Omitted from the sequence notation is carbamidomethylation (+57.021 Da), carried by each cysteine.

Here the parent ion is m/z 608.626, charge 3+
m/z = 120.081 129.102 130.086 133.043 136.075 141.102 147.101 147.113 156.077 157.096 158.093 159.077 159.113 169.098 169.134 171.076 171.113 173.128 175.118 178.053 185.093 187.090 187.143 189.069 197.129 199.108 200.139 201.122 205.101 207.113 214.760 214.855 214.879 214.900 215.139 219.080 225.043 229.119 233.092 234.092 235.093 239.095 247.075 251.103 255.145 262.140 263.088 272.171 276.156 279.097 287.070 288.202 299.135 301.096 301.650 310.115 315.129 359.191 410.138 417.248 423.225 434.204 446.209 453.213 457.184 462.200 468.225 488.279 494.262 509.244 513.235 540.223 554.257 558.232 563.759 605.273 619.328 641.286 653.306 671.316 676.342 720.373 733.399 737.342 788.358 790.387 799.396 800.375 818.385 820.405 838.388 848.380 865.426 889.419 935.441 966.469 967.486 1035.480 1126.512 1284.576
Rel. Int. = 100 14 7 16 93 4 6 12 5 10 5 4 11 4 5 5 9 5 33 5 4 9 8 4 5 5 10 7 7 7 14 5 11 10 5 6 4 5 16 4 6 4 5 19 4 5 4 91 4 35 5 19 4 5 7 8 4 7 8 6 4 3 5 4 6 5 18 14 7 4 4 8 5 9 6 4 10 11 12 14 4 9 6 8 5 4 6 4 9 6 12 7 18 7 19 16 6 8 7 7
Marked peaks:
  147.113 y1
  276.156 y2
  423.225 y3
  494.262 y4
  737.342 y6
  838.388 y7
  935.441 y8
  468.225 y8++
  310.115 b3
  457.184 b4
  558.232 b5
  671.316 b6
  818.385 b7
  889.419 b8
  129.102 y1-H2O
  130.086 y1-NH3
  540.223 b5-H2O
  653.306 b6-H2O
  800.375 b7-H2O
  790.387 a7
  315.129 internal NEA
  462.200 internal NEAF
  513.235 internal PTNEA
  120.081 immonium F
Potential peptides:
1. DGHFTLFAPTNEAFEK (99%)
Formula: C84H118N20O26 | Species: Mus musculus | Precursor neutral mass: 1822.856 Da

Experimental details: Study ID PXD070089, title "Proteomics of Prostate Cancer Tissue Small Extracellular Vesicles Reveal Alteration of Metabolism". The material is from Mus musculus. Experimental condition: material: prostate tissue small extracellular vesicles; extract: ultracentrifugation with iodixanol density cushion. Digestion was done with trypsin. These are HCD spectra acquired on Q Exactive HF.